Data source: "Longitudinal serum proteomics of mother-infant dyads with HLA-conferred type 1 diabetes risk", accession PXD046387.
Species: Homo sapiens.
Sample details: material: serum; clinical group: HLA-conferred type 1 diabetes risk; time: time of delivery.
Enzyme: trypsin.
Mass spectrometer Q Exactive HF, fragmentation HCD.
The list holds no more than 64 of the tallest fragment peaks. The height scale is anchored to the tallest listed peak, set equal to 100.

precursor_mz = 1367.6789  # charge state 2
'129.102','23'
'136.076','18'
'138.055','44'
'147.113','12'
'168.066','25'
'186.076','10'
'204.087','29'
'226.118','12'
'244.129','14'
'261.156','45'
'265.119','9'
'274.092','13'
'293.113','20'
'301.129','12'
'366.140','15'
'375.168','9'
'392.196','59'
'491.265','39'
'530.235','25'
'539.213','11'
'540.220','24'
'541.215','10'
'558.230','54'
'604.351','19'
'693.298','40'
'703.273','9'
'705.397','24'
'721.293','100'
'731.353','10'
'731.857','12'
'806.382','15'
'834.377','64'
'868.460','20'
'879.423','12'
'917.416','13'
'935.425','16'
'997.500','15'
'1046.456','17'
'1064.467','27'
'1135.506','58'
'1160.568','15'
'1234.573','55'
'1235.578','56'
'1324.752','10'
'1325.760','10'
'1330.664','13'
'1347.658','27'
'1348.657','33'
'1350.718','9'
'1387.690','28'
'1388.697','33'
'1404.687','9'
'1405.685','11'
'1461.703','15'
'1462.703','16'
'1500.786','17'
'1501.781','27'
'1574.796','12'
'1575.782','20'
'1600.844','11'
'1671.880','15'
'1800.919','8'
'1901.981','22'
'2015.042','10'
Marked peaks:
721.29 b6
834.38 b7
392.20 y3
1135.51 b10
1235.58 b11 13C
1234.57 b11
558.23 b5
261.16 y2
693.30 a6
491.27 y4
1348.66 b12 13C
1388.70 y12 13C
1387.69 y12
1347.66 b12
1064.47 b9
1501.78 y13 13C
530.24 a5
540.22 b5-H2O
705.40 y6
129.10 y1-H2O
868.46 y7
293.11 int. YE
604.35 y5
136.08 imm Y
1500.79 y13
1046.46 b9-H2O
1462.70 b14 13C
935.43 b8
997.50 y8
1461.70 b14
806.38 a7
1160.57 y9
244.13 y2-NH3
1330.66 y11
917.42 b8-H2O
1574.80 b15
301.13 int. HY
147.11 y1
731.86 b14 2+ 13C
1405.69 b13 13C
731.35 b14 2+
1404.69 b13
375.17 y3-NH3
265.12 int. YT
Leading candidate: DFGTHYITEAVLGGIYEYTLVMNK (very high, 99%)
Modified residues: none
Molecular formula: C126H188N28O38S
Monoisotopic mass: 2733.3360 Da
Error: +2.6 ppm
Intensity explained: 80%
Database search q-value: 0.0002
From protein: Complement component C8 beta chain (C8B, P07358)
Species: Homo sapiens
Residues whose order the peaks leave open: D1-H5